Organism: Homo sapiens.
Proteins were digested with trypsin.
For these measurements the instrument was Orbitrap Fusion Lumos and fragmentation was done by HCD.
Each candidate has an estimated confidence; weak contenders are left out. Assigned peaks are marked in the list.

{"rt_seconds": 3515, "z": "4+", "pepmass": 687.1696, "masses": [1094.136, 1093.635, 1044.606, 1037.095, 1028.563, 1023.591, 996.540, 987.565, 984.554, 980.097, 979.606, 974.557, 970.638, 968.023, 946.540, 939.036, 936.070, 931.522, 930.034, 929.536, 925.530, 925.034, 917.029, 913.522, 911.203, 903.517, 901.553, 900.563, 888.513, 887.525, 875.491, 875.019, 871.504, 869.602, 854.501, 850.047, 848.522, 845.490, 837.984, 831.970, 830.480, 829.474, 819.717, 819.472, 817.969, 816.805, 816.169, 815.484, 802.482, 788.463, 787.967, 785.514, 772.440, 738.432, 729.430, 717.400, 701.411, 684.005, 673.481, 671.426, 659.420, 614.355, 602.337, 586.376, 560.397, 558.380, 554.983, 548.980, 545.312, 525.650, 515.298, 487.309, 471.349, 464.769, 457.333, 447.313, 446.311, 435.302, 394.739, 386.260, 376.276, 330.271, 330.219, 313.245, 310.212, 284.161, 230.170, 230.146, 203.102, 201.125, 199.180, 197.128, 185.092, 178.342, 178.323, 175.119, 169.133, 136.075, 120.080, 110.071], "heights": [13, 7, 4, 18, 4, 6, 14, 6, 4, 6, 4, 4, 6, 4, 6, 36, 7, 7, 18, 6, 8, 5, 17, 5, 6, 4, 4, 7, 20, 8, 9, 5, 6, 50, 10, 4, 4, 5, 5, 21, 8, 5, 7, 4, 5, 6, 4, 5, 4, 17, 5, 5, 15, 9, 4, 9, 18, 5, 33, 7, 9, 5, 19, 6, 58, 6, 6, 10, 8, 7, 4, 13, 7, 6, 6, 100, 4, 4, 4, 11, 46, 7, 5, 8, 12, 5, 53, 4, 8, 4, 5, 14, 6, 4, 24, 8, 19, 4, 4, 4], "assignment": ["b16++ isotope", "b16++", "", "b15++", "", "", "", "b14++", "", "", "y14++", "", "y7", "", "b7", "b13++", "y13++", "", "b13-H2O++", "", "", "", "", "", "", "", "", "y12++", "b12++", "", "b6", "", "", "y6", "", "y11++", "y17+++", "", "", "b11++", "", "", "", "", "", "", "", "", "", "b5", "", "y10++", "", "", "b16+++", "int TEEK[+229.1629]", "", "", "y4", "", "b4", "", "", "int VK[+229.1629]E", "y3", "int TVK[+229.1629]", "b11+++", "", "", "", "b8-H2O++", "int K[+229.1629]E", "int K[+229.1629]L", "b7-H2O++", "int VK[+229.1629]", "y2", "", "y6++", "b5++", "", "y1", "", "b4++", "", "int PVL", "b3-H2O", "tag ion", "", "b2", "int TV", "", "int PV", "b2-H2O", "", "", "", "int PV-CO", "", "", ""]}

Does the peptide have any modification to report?
Yes, modified as follows: a TMT 6/10/11-plex tag on K4, a TMT 6/10/11-plex tag on K11 and a TMT 6/10/11-plex tag on K19.

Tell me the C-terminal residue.
Lysine (K).

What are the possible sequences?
{"TTVK[+229.1629]ESATEEK[+229.1629]LTPVLLAK[+229.1629]": "near certain"}